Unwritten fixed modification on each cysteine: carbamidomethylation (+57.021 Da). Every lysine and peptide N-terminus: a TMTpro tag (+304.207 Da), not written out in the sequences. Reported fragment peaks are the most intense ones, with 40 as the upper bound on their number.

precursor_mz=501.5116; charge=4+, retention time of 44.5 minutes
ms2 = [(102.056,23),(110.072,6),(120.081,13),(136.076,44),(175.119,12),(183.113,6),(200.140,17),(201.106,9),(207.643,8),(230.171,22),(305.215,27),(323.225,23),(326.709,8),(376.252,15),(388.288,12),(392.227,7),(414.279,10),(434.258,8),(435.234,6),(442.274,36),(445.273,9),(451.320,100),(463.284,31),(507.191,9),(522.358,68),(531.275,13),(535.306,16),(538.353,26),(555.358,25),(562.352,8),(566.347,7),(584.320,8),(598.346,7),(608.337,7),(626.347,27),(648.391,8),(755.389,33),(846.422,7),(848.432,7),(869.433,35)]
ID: HLPMYDEM[Oxidation]SQK, 98%
PTMs: oxidation on M8
Precursor error: +1.2 ppm
Backbone bonds with an ion: 6 of 10
Ion assignments: 451.320 -> y_1; 136.076 -> imm Y; 442.274 -> b_1; 305.215 -> whole tag; 555.358 -> b_2; 102.056 -> imm E; 531.275 -> b_6++; 414.279 -> a_1; 507.191 -> internal-PMYD; 326.709 -> b_3++; 562.352 -> y_2-NH3; 392.227 -> b_4++; 110.072 -> imm H

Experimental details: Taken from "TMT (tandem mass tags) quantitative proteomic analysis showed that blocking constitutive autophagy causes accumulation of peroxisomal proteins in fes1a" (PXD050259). Sample from Arabidopsis thaliana. Conditions of this sample: material: seedlings; medium: MS solid medium. The protein sample was treated with trypsin for digestion. Instrument used: Q Exactive HF. Fragmentation used: HCD.